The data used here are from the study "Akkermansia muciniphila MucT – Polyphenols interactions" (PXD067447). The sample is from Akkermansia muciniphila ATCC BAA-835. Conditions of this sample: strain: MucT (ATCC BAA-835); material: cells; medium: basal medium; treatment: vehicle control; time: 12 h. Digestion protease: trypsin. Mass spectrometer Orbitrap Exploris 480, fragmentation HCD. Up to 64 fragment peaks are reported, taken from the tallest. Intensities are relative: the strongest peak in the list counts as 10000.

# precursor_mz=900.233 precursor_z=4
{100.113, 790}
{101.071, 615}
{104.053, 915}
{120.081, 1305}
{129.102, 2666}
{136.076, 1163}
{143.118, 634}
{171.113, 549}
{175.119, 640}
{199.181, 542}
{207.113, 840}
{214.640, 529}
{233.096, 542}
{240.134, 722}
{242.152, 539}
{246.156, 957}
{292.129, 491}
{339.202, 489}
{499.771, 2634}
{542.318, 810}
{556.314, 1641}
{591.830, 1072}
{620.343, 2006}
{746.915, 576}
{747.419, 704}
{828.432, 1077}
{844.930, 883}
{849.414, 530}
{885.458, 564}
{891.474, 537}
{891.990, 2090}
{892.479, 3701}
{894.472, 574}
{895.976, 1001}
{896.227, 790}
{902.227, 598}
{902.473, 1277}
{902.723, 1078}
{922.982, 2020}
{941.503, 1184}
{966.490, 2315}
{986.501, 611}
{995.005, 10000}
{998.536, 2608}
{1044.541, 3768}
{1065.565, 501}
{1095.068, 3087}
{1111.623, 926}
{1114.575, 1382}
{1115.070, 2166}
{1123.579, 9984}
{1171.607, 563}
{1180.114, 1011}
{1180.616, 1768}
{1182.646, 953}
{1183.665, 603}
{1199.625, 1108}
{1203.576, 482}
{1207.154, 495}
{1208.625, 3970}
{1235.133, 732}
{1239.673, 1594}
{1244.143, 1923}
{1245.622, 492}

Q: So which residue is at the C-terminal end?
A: Arginine, R.

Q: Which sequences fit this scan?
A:
1) MTEKPIQLGLAGLGTVGSGVYETLCRNHALLEAR 99%

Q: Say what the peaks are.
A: 101.071 Imm-Q, 104.053 Imm-M, 136.076 Imm-Y, 143.118 internal LG-CO, 171.113 internal LG, 175.119 y1, 233.096 b2, 242.152 internal IQ, 246.156 y2, 339.202 internal PIQ, 499.771 b9++, 556.314 b10++, 591.830 b11++, 620.343 b12++, 746.915 b15-H2O++, 747.419 b15-NH3++, 828.432 b7, 844.930 y14++, 885.458 y15-H2O++, 892.479 b26+++, 894.472 y15++, 895.976 p-NH3++++, 896.227 p-NH3++++ 13C, 922.982 y16++, 941.503 b8, 966.490 y17++, 986.501 y18-NH3++, 995.005 y18++, 998.536 b9, 1044.541 y19++, 1095.068 y20++, 1111.623 b10, 1114.575 y21-H2O++, 1115.070 y21-NH3++, 1123.579 y21++, 1171.607 y22-NH3++, 1180.114 y22++, 1180.616 y22++ 13C, 1182.646 b11, 1199.625 b24-H2O++, 1208.625 b24++, 1235.133 y24-H2O++, 1239.673 b12, 1244.143 y24++

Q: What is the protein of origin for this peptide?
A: Homoserine dehydrogenase (Amuc_1964, B2UNR1), residues 1 to 34.